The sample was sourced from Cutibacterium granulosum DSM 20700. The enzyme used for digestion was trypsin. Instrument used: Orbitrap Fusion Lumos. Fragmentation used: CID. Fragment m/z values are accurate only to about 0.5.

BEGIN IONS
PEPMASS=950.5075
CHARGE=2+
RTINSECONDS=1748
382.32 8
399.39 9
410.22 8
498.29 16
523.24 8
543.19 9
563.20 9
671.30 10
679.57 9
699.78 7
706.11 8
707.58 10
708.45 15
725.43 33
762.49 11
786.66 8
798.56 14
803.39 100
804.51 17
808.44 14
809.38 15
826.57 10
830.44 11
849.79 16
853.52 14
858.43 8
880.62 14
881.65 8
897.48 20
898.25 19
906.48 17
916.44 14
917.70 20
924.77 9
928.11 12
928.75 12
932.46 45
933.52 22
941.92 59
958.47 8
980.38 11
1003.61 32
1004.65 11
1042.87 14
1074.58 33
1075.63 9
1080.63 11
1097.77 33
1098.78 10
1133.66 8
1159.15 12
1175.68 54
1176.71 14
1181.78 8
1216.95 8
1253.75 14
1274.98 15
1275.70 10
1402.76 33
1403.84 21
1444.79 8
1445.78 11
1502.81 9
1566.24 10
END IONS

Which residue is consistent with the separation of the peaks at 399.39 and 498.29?
It works out to 98.90, which fits valine (V) (residue mass 99.07).

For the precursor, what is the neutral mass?
A neutral mass of 1899.000 Da follows from (m/z − 1.00728) × 2.

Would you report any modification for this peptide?
No, none to report.

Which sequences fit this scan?
1. GKNVVQVTASLPYSHSGR - 99%

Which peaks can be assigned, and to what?
b4-17 = 382.32, b4 = 399.39, b5 = 498.29, y5 = 543.19, b13^2 = 679.57, y6 = 706.11, b7-18 = 707.58, b7-17 = 708.45, b7 = 725.43, a8 = 798.56, y7 = 803.39, y7+i = 804.51, b8-18 = 808.44, b8-17 = 809.38, b8 = 826.57, y16^2 = 858.43, b9-17 = 880.62, b9-17+i = 881.65, b9 = 897.48, y8 = 916.44, precursor-18^2 = 941.92, y9 = 1003.61, y9+i = 1004.65, y10 = 1074.58, y10+i = 1075.63, b11-17 = 1080.63, b11 = 1097.77, b11+i = 1098.78, y11 = 1175.68, y13 = 1402.76, y13+i = 1403.84, b14 = 1444.79

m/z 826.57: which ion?
The m/z 826.57 peak is b8, meaning the first 8 residues (GKNVVQVT), charge 1+.

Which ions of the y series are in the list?
y5, y6, y7, y8, y9, y10, y11, y13 and y16.

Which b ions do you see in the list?
b4, b5, b7, b8, b9, b11, b13 and b14.

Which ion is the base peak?
The signal at m/z 803.39 is annotated y7: the last 7 residues (PYSHSGR), charge 1+.